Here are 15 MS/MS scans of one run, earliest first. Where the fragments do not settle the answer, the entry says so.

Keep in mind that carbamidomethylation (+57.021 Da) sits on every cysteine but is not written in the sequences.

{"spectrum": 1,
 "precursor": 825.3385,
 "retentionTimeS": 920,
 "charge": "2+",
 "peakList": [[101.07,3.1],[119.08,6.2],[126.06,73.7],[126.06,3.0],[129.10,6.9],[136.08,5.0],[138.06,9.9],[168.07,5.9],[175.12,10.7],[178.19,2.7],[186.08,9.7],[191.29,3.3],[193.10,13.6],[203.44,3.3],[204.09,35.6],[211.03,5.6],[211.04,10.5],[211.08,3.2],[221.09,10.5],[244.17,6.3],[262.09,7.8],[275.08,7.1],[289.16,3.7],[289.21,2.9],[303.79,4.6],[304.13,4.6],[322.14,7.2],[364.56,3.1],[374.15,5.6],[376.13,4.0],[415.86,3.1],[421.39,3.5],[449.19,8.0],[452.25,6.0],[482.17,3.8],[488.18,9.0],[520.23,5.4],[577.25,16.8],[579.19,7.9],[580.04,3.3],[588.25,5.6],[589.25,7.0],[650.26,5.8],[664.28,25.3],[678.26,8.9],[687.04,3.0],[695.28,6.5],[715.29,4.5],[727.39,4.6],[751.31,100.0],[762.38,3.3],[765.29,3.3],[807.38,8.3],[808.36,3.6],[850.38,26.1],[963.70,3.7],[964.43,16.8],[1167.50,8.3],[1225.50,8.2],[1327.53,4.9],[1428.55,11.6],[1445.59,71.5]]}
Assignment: unidentified

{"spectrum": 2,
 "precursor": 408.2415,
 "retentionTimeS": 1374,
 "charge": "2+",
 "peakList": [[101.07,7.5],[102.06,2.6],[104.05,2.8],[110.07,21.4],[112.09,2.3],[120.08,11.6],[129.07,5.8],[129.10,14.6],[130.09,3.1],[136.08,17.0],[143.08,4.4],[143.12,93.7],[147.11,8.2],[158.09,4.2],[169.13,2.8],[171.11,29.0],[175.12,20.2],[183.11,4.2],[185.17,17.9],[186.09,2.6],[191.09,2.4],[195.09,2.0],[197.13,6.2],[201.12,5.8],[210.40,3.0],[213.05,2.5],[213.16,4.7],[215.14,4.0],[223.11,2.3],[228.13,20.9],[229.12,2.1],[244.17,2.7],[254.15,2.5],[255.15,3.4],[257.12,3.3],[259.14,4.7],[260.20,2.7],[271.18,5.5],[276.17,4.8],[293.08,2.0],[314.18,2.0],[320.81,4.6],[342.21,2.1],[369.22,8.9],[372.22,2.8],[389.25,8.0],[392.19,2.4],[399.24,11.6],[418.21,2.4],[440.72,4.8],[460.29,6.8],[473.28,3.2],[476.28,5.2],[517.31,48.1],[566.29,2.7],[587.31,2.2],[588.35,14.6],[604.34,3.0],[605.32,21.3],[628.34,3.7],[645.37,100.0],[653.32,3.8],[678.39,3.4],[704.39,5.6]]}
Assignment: QVAQITR
Confidence in the match: 80%
Annotation: 101.07 (a1) | 112.09 (imm R-NH3) | 158.09 (y1-NH3) | 175.12 (y1) | 228.13 (b2) | 259.14 (y2-NH3) | 271.18 (a3) | 276.17 (y2) | 372.22 (y3-NH3) | 389.25 (y3) | 399.24 (parent-H2O++) | 517.31 (y4) | 588.35 (y5)

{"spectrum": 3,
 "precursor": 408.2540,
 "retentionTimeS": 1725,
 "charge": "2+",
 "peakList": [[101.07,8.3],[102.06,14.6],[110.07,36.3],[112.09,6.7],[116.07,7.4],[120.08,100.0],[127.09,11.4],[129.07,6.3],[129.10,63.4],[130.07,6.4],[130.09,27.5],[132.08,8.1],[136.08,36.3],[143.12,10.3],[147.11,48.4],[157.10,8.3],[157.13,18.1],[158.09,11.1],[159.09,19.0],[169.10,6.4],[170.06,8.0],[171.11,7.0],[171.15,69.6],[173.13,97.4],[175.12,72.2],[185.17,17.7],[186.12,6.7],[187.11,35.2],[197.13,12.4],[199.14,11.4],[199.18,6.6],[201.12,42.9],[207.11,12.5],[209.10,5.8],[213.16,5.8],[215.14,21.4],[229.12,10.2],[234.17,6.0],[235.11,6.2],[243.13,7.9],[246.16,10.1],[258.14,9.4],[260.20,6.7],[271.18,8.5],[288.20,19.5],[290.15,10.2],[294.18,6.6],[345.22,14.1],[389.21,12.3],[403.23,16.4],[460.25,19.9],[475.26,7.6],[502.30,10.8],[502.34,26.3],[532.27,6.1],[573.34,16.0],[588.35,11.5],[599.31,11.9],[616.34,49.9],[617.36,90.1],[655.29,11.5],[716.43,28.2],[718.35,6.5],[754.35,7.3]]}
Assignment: VVDTILR
Confidence in the match: 80%
Annotation: 112.09 (imm R-NH3) | 158.09 (y1-NH3) | 171.15 (a2) | 175.12 (y1) | 199.14 (b2) | 271.18 (y2-NH3) | 288.20 (y2) | 502.34 (y4) | 617.36 (y5) | 716.43 (y6)

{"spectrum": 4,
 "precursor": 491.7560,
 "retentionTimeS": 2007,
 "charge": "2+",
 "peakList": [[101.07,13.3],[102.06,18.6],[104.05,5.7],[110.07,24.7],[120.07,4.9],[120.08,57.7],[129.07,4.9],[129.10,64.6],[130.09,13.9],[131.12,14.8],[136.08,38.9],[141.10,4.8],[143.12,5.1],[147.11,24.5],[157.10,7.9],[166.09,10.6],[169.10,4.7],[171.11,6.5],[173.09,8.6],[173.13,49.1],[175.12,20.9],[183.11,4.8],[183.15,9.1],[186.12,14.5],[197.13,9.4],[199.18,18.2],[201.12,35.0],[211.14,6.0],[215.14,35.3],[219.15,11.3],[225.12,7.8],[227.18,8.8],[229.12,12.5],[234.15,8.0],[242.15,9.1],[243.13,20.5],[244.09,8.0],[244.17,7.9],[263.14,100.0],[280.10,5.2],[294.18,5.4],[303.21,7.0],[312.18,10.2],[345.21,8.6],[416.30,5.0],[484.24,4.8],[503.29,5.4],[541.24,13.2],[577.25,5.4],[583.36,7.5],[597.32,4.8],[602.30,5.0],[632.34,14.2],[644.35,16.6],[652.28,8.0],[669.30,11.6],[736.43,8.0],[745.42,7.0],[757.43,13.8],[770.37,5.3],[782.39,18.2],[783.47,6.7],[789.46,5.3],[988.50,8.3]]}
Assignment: SLIQSCFK
Confidence in the match: 85%
Annotation: 101.07 (imm Q) | 120.08 (imm F) | 129.10 (y1-H2O) | 130.09 (y1-NH3) | 147.11 (y1) | 173.13 (a2) | 183.11 (b2-H2O) | 201.12 (b2) | 294.18 (y2) | 541.24 (y4) | 652.28 (y5-NH3) | 669.30 (y5) | 782.39 (y6)

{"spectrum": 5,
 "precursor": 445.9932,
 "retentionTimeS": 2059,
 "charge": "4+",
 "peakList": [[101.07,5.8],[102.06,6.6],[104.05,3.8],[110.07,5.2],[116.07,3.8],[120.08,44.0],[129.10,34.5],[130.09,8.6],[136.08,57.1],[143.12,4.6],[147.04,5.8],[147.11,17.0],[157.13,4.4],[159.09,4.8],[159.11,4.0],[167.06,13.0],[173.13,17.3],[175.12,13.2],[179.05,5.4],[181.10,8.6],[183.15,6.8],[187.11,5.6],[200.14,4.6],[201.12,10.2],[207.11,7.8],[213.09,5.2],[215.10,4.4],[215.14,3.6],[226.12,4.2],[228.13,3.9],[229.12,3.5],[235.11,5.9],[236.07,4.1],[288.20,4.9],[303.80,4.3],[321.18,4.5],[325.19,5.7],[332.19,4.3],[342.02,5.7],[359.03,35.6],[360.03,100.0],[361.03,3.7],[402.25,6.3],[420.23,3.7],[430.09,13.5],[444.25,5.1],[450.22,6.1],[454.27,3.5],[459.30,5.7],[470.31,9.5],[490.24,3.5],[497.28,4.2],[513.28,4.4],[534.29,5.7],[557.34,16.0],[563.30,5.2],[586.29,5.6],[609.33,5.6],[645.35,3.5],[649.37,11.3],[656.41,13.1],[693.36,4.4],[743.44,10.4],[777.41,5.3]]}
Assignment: YQSLKDQLNKIESSK
Confidence in the match: 85%
Annotation: 101.07 (imm Q) | 102.06 (imm E) | 129.10 (y1-H2O) | 130.09 (y1-NH3) | 136.08 (imm Y) | 147.11 (y1) | 321.18 (y3) | 450.22 (y4) | 497.28 (y13+++) | 563.30 (y5) | 645.35 (y11++)

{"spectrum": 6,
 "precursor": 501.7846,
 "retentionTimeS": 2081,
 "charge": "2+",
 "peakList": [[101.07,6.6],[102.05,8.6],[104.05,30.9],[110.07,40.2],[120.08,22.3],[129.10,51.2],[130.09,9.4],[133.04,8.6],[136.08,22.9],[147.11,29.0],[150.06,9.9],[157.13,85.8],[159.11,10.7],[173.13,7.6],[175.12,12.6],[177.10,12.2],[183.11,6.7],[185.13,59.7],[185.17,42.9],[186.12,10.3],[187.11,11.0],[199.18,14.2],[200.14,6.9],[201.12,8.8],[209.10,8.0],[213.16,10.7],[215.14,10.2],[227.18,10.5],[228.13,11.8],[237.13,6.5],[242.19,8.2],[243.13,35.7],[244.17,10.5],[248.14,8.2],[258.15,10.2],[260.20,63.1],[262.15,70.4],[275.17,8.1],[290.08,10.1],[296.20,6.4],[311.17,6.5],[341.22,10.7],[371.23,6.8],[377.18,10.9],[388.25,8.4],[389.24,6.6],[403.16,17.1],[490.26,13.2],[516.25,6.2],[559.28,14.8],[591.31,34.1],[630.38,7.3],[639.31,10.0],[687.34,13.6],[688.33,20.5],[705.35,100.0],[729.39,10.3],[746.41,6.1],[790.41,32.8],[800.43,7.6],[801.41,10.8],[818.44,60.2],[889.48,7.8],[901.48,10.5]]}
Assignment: ALINTLDSR
Confidence in the match: 99%
Annotation: 157.13 (a2) | 175.12 (y1) | 185.13 (b2) | 262.15 (y2) | 341.22 (int(LIN)) | 377.18 (y3) | 490.26 (y4) | 591.31 (y5) | 687.34 (y6-H2O) | 688.33 (y6-NH3) | 705.35 (y6) | 800.43 (y7-H2O) | 801.41 (y7-NH3) | 818.44 (y7)

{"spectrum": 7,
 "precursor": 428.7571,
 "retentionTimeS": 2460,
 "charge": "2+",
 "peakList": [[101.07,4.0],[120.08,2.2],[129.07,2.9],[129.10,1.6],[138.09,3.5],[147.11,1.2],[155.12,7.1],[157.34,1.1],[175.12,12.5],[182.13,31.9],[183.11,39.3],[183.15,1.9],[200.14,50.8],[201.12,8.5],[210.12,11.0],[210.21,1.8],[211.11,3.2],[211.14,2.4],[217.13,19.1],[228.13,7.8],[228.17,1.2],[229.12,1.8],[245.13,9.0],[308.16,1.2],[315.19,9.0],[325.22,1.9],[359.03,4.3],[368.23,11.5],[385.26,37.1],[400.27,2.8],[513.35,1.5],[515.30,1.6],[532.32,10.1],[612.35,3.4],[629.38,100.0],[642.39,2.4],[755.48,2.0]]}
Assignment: QVPFPLR
Confidence in the match: 75%
Annotation: 101.07 (a1) | 120.08 (imm F) | 175.12 (y1) | 183.15 (int(PL-CO)) | 200.14 (a2) | 210.12 (b2-H2O) | 211.11 (b2-NH3) | 211.14 (int(PL)) | 217.13 (int(PF-CO)) | 228.13 (b2) | 245.13 (int(PF)) | 308.16 (b3-NH3) | 315.19 (y5++) | 368.23 (y3-NH3) | 385.26 (y3) | 515.30 (y4-NH3) | 532.32 (y4) | 612.35 (y5-NH3) | 629.38 (y5)

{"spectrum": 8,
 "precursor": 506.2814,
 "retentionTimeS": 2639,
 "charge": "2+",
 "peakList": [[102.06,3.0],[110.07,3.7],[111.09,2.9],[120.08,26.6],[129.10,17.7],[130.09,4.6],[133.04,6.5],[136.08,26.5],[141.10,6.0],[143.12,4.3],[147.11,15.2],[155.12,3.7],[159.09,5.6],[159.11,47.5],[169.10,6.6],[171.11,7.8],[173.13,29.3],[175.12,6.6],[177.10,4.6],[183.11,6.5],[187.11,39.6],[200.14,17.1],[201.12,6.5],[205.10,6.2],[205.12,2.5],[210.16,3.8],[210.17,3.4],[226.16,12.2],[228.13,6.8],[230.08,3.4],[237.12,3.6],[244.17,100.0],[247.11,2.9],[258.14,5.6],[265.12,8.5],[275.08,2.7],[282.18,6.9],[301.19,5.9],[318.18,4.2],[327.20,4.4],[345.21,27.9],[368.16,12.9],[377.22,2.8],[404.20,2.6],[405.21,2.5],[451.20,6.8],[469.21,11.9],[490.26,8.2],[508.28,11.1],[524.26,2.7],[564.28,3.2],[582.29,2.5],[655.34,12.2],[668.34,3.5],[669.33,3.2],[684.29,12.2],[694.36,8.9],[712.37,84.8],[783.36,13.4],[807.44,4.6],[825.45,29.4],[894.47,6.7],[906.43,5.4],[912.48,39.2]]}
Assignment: VSIGFYTPK
Confidence in the match: 99%
Annotation: 120.08 (imm F) | 129.10 (y1-H2O) | 130.09 (y1-NH3) | 136.08 (imm Y) | 143.12 (int(IG-CO)) | 147.11 (y1) | 159.11 (a2) | 169.10 (b2-H2O) | 171.11 (int(IG)) | 173.13 (int(SI-CO)) | 177.10 (int(GF-CO)) | 183.11 (int(SI-H2O)) | 187.11 (b2) | 201.12 (int(SI)) | 205.10 (int(GF)) | 226.16 (y2-H2O) | 237.12 (int(YT-CO)) | 244.17 (y2) | 247.11 (int(YT-H2O)) | 258.14 (int(SIG)) | 265.12 (int(YT)) | 282.18 (b3-H2O) | 318.18 (int(IGF)) | 327.20 (y3-H2O) | 345.21 (y3) | 368.16 (int(GFY)) | 405.21 (int(SIGF)) | 469.21 (int(GFYT)) | 490.26 (y4-H2O) | 508.28 (y4) | 655.34 (y5) | 694.36 (y6-H2O) | 712.37 (y6) | 807.44 (y7-H2O) | 825.45 (y7) | 894.47 (y8-H2O) | 912.48 (y8)

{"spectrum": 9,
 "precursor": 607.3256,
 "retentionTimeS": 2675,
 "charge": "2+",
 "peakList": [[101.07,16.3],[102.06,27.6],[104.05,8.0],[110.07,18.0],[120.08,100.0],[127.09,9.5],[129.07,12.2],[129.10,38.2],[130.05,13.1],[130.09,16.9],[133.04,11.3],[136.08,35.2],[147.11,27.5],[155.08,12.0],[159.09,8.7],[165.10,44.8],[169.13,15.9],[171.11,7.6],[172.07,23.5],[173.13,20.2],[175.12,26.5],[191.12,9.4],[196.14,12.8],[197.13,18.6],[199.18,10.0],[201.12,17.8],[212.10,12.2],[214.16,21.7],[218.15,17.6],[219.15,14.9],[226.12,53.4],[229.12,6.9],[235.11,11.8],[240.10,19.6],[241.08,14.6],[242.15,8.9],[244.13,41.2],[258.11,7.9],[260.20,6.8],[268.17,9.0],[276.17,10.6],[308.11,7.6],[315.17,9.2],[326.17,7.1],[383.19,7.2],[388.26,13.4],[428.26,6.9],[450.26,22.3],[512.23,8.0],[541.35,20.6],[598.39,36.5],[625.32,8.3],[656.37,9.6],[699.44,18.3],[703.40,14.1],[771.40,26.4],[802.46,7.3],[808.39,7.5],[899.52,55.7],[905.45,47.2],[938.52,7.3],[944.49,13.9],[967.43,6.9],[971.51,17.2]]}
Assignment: [+42.0106]-SEQQTPLGLAK
Confidence in the match: 85%
Annotation: 101.07 (imm Q) | 102.06 (a1) | 129.10 (y1-H2O) | 130.05 (b1) | 130.09 (y1-NH3) | 147.11 (y1) | 201.12 (y2-NH3) | 218.15 (y2) | 241.08 (b2-H2O) | 388.26 (y4) | 598.39 (y6) | 699.44 (y7) | 808.39 (b7-H2O)

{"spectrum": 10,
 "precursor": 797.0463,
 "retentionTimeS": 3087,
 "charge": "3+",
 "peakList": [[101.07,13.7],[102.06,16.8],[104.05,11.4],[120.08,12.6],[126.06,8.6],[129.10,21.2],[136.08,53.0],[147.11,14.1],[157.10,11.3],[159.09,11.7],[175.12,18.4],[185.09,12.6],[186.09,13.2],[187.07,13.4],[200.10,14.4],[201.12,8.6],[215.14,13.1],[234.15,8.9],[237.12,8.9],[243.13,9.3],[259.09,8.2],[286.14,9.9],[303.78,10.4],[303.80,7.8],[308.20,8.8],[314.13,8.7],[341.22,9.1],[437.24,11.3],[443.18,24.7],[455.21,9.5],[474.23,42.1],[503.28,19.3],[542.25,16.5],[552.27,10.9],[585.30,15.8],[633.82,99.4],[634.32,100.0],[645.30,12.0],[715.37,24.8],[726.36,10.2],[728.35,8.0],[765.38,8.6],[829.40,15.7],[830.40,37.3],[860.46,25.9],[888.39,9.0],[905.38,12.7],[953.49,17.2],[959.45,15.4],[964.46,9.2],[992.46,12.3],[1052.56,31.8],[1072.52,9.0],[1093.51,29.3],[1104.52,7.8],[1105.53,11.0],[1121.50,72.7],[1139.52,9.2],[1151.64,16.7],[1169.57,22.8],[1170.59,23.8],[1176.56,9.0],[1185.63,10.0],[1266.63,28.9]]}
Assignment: not identified

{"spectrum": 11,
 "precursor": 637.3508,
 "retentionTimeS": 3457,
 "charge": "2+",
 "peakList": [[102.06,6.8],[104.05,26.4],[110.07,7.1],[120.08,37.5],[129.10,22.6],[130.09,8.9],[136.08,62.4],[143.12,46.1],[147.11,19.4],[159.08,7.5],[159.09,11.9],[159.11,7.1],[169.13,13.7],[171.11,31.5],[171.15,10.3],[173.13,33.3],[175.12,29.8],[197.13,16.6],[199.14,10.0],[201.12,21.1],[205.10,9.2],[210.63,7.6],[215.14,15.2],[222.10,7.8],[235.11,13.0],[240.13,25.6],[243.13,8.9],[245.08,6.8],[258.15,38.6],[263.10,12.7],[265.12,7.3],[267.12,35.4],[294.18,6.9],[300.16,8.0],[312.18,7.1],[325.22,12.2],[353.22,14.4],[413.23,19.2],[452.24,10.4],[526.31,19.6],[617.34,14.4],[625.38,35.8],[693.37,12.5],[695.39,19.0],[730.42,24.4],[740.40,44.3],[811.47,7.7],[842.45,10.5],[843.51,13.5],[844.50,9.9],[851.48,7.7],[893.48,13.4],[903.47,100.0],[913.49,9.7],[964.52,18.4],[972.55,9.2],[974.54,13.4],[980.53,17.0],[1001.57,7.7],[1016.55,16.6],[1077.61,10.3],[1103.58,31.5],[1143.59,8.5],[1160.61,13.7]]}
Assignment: IGMEILNSIQR
Confidence in the match: 95%
Annotation: 102.06 (imm E) | 104.05 (imm M) | 143.12 (a2) | 171.11 (b2) | 175.12 (y1) | 617.34 (y5) | 730.42 (y6) | 843.51 (y7) | 972.55 (y8) | 1103.58 (y9) | 1143.59 (y10-NH3) | 1160.61 (y10)

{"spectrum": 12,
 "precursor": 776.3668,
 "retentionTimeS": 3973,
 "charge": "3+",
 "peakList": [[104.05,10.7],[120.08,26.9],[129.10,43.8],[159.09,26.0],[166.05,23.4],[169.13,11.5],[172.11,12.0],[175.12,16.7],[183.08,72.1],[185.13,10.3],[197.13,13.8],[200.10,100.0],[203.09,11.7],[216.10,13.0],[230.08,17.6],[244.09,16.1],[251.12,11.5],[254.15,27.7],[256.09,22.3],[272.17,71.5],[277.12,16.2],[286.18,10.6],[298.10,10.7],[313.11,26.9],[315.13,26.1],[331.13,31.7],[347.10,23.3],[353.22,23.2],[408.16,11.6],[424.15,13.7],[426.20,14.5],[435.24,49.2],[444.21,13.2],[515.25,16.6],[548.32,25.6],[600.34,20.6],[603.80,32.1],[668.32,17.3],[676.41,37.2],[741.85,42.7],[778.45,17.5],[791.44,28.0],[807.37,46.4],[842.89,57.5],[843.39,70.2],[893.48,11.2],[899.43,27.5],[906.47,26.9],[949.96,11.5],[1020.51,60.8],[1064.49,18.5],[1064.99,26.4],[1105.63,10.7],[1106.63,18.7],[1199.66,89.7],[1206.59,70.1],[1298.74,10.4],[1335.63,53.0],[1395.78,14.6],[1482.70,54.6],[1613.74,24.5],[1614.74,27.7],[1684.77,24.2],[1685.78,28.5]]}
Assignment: no reliable match

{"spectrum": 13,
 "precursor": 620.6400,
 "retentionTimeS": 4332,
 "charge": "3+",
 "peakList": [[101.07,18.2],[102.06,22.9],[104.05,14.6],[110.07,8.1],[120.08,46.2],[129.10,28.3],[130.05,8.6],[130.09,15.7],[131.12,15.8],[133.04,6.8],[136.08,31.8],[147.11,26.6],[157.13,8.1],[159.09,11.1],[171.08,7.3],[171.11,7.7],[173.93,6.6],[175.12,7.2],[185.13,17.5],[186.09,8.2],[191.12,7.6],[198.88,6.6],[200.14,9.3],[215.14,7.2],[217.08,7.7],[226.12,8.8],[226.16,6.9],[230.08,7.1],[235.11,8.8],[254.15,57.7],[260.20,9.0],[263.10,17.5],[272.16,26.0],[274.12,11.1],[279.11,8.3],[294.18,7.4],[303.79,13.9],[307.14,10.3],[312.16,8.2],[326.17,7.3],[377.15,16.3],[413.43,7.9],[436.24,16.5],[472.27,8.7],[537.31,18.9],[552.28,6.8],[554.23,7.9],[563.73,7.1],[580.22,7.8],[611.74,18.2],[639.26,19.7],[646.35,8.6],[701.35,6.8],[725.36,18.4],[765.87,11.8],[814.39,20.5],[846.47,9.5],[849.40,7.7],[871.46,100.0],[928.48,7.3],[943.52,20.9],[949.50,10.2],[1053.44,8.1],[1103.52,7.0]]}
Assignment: unknown

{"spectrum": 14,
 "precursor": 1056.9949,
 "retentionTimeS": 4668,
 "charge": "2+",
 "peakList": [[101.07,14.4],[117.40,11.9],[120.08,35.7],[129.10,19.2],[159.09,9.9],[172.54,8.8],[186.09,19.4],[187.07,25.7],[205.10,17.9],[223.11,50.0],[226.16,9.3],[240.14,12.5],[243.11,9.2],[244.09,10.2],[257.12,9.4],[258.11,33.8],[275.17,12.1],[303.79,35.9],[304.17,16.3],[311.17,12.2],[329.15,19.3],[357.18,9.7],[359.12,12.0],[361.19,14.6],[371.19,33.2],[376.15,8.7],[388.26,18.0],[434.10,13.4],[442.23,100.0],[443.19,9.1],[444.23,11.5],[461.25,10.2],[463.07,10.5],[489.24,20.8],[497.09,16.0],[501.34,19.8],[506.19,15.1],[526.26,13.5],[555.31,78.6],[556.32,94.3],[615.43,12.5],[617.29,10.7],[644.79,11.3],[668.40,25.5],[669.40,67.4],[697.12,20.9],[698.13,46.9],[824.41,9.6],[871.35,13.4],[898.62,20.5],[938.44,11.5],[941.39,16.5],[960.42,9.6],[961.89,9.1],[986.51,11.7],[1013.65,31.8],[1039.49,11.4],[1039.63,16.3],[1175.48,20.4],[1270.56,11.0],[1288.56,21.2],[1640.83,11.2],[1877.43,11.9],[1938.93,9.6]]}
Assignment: no reliable match

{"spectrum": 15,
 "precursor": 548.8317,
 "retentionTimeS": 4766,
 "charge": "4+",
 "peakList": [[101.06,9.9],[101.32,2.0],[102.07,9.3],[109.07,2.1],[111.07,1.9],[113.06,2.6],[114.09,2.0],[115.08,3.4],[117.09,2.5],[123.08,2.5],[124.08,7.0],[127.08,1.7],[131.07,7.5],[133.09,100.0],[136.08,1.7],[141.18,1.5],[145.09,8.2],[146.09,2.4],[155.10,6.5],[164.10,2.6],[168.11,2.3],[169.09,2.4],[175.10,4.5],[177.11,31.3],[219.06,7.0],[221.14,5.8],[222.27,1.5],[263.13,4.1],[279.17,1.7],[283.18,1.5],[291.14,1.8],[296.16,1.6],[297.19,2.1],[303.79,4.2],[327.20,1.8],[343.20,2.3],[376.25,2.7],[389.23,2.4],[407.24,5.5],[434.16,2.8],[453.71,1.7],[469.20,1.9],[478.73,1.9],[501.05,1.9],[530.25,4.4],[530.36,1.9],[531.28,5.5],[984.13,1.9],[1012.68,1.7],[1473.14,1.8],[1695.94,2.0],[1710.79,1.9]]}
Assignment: unassigned

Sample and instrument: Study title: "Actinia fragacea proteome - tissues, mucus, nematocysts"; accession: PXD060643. The sample material stems from Actinia fragacea. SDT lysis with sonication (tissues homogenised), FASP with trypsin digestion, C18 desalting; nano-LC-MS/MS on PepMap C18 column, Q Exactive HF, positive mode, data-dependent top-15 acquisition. Sample conditions: extract: SDT buffer protein extract, trypsin digest. Cleavage enzyme: trypsin. Instrument used: Q Exactive HF. Fragmentation used: HCD.